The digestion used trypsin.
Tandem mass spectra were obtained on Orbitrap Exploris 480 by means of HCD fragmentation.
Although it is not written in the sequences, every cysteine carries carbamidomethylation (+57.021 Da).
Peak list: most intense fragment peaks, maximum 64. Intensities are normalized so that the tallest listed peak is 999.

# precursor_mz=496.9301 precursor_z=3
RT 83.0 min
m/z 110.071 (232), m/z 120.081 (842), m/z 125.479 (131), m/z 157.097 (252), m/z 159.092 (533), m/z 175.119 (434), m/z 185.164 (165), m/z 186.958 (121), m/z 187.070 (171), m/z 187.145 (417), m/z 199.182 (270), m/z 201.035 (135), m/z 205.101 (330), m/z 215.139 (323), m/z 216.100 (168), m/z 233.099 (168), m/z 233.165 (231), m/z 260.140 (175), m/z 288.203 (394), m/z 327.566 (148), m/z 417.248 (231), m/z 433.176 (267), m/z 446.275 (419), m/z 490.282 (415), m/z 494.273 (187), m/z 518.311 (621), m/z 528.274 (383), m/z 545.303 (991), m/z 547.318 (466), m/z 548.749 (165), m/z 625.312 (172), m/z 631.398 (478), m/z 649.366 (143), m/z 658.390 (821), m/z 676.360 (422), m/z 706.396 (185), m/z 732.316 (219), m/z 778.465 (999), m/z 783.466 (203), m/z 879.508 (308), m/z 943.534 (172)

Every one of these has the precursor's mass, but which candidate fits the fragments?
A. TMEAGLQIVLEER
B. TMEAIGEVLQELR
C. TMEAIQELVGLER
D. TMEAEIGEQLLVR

Which one? B, TMEAIGEVLQELR.

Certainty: 0.99
Identified fragments: 175.119 (y1), 205.101 (a2), 233.099 (b2), 288.203 (y2), 417.248 (y3), 433.176 (b4), 528.274 (y4-17), 545.303 (y4), 658.390 (y5), 732.316 (b7), 943.534 (y8)